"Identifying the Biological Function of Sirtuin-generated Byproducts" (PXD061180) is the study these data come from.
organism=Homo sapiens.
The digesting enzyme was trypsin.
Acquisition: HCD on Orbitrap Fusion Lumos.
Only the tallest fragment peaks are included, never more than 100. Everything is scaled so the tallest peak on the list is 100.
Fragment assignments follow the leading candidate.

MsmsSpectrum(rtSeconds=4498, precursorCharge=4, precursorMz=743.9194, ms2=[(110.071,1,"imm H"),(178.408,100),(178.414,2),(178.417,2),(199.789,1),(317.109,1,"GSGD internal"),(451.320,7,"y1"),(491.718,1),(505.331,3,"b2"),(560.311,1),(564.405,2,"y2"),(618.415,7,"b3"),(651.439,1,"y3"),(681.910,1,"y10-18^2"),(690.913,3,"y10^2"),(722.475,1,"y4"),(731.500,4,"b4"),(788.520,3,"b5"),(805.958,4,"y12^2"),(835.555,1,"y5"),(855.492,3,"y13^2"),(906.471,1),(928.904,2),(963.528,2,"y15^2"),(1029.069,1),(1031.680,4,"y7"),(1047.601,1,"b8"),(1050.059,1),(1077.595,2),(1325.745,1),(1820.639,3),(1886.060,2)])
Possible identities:
* [TMTpro]-SILLGSGDSEVTEPDHPVLASIK[TMTpro] - 0.99
PTMs: a TMTpro tag on the N-terminus and a TMTpro tag on K23
Calculated monoisotopic mass: 2971.6363 Da
Share of listed intensity explained: 29%
Bond coverage: 14 of 22
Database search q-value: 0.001
Residues whose order the peaks leave open: S1-I2, S6-D8, S9-E10, T12-E13, P14-H16, P17-V18